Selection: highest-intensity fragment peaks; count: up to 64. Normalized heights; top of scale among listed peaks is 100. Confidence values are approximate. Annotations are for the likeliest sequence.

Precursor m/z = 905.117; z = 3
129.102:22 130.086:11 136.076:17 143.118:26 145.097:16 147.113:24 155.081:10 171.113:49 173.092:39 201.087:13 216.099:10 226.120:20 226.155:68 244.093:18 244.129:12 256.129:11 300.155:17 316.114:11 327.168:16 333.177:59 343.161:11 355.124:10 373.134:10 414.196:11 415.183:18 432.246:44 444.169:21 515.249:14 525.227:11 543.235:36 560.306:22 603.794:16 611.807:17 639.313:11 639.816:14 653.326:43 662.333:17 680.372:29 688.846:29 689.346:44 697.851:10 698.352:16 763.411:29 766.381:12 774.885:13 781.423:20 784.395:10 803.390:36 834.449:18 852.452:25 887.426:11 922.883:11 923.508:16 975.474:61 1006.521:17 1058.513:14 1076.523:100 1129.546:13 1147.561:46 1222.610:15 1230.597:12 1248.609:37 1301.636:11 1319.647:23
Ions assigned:
  147.113 y1 +K
  333.177 y3 +GE
  432.246 y4 +V
  560.306 y5 +Q
  689.346 y6 +E
  803.390 y7 +N
  975.474 y9 +AT
  1076.523 y10 +T
  1147.561 y11 +A
  1248.609 y12 +T
  1319.647 y13 +A
  171.113 b2 +VA
  300.155 b3 +E
  415.183 b4 +D
  1222.610 b13
  611.807 b13++
  662.333 b14++ +T
  697.851 b15++ +A
  129.102 y1-H2O
  130.086 y1-NH3
  1058.513 y10-H2O
  1129.546 y11-H2O
  1230.597 y12-H2O
  1301.636 y13-H2O
  525.227 b6-H2O
  653.326 b14-H2O++
  688.846 b15-H2O++
  774.885 b17-H2O++
  143.118 a2
  145.097 internal AT-CO
  155.081 internal AT-H2O
  173.092 internal AT
  201.087 internal AE
  216.099 internal TN
  226.120 internal GAP
  226.155 internal PK
  244.093 internal NE
  244.129 internal ATA
  316.114 internal AED
  373.134 internal AEDG
  414.196 internal EQVG
  698.352 b15++ 13C
Top hit: VAEDGAPKPATNATAATATATNEQVGEK, 0.99
Theoretical neutral mass: 2712.3202 Da
Intensity explained: 75%
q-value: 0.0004
Protein match: Trailer hitch, isoform H (tral, M9PF20)
Residues: 432-459
Measured neutral mass: 2712.329 Da
Order not shown by the fragments: V1-A2, G5-A13, A20-T21, G26-E27

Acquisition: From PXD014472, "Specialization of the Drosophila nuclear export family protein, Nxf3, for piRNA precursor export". In terms of species, the sample is from Drosophila melanogaster. Ovaries from about 100 w1118 flies lysed in RIPA buffer, Nxf3 immunoprecipitated with an antibody on protein A/G magnetic beads, trypsin-digested on beads, analysed on a Q Exactive HF and searched with SequestHT in Proteome Discoverer 2.2. Recorded for this sample: strain: w1118; material: ovary; genotype: wild type (control); time: 3-5 days old; treatment: Nxf3 immunoprecipitation; extract: anti-Nxf3 immunoprecipitate, on-bead trypsin digest. Cleaved with trypsin. Spectra from Q Exactive HF, fragmentation method HCD.